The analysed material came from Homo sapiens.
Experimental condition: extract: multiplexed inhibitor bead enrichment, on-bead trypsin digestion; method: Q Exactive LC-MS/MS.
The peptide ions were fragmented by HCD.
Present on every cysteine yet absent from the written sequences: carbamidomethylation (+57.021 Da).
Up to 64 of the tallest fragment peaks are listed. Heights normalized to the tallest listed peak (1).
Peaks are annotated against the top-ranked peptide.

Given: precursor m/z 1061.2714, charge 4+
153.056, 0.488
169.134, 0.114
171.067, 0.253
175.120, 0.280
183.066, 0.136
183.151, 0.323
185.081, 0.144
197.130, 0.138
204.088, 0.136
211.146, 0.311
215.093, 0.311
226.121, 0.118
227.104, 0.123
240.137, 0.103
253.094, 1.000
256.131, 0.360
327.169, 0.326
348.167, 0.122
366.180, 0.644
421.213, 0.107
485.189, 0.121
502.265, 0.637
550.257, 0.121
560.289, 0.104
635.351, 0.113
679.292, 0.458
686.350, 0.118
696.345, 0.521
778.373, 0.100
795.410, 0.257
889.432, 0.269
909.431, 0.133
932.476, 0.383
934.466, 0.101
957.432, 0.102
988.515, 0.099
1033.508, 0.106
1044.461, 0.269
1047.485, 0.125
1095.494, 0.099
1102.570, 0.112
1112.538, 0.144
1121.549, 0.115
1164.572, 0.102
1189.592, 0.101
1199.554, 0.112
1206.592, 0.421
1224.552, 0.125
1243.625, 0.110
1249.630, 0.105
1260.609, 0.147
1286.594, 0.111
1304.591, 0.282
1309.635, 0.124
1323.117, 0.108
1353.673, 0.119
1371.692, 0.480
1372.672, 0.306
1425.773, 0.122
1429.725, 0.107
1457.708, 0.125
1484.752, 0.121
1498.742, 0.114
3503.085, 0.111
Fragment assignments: 175.120 y1, 502.265 y4, 696.345 y6, 795.410 y7, 932.476 y8, 1047.485 y9, 1371.692 y12, 686.350 y12++, 1484.752 y13, 778.373 y7-NH3, 1353.673 y12-H2O, 327.169 b6-H2O++, 1121.549 b10-H2O, 366.180 int. LDH, 421.213 int. PPPE, 485.189 int. PEEE, 550.257 int. PPPEE, 679.292 int. PPPEEE
Putative peptide: HLPPPEEEPLVLMCGPPPMIQ[Deamidated]YACLPNLDHVGHPTER, probability 30%; alternatively HLPPPEEEPLVLMCGPPPMIQYACLPNLDHVGHPTER isolated at M+1, probability 30%; alternatively anything else, probability 40%
Measured neutral mass: 4241.056 Da